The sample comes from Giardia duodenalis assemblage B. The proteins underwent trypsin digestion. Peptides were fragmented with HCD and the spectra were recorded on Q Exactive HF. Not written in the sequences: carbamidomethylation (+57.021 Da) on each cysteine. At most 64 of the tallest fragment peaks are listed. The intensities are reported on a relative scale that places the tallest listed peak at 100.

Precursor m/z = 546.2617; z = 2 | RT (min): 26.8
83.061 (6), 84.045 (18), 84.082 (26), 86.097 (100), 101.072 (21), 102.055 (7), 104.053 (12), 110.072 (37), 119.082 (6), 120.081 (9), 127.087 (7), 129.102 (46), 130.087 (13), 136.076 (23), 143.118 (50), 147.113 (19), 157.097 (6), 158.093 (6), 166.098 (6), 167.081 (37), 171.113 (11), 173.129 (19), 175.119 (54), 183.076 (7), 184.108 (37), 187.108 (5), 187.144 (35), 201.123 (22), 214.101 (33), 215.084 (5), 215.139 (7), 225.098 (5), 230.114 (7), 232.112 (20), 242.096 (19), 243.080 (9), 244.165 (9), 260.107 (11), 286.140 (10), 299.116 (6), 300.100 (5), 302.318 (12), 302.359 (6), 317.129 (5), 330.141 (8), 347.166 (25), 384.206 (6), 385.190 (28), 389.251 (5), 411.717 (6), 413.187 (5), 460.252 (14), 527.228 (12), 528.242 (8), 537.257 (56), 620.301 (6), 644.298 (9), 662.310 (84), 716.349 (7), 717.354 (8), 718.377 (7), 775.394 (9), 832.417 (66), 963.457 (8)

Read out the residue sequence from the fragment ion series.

The neutral mass calculated from the precursor m/z 546.2617 and charge 2+ is 1090.509 Da.

Here is the y series, read from the C-terminus and starting from water plus a proton (19.018):
y1 175.119: +156.101 = R
y3 347.166: +172.047 = a gap that may be D + G (this step gives no order)
y4 460.252: +113.086 = L/I
y6 662.310: +202.058 = a gap that may be A + M, or D + S (this step gives no order)
y7 775.394: +113.084 = L/I
y8 832.417: +57.023 = G
y9 963.457: +131.040 = M
The last y ion falls 128.06 short of MH+, which corresponds to Q

With a proton (1.007) as the starting point, the b ladder from the N-terminus reads:
b2 260.107: +259.100 = a gap that may be C(+57.02) + V, or M + Q (this step gives no order)
b3 317.129: +57.022 = G

That gives QMGL[202.058 Da]L[172.047 Da]R; these steps do not settle the rest. Each L may be isoleucine.

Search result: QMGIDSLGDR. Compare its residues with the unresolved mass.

202.058: DS, 202.059 by calculation
172.047: GD, 172.048 by calculation
Whole peptide: calculated 1090.508 Da, measured 1090.509.

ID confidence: 0.99
Fragment ions: Imm-Q-NH3 = 84.05; Imm-L/I = 86.10; a1 = 101.07; Imm-M = 104.05; internal GI-CO = 143.12; y1-NH3 = 158.09; internal GI = 171.11; internal SL-CO = 173.13; y1 = 175.12; internal SL = 201.12; a2 = 232.11; b2-H2O = 242.10; b2-NH3 = 243.08; b2 = 260.11; internal GID = 286.14; b3-H2O = 299.12; b3-NH3 = 300.10; b3 = 317.13; y3-NH3 = 330.14; y3 = 347.17; b4-NH3 = 413.19; y4 = 460.25; b5-H2O = 527.23; precursor-H2O 2+ = 537.26; y6-H2O = 644.30; y6 = 662.31; y7 = 775.39; y8 = 832.42; y9 = 963.46